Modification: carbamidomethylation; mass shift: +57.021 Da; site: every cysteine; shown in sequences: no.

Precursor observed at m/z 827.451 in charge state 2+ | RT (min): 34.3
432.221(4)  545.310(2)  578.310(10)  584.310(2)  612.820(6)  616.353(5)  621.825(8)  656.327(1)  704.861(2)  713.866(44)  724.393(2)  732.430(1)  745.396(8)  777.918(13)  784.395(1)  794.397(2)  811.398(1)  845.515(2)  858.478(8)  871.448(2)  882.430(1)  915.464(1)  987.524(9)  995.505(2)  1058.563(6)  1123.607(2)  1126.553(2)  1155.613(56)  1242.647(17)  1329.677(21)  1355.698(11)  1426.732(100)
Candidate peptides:
1) VKPSSPAELEALMGPK	99%
Mods: none | Monoisotopic mass: 1652.8807 Da | Explained intensity: 89% | Backbone bonds with an ion: 11 of 15 | Precursor neutral mass: 1652.887 Da | Order not fixed by the main ion series: L12-K16
Fragment annotation:
mz,ion
545.310,y5
616.353,y6
745.396,y7
858.478,y8
987.524,y9
1058.563,y10
1155.613,y11
578.310,y11^2
1242.647,y12
621.825,y12^2
1329.677,y13
1426.732,y14
713.866,y14^2
777.918,y15^2
612.820,y12-H2O^2
704.861,y14-H2O^2

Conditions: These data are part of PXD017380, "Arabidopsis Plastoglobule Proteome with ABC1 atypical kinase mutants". The specimen is from Arabidopsis thaliana. Digest: trypsin. Spectrometer: Q Exactive.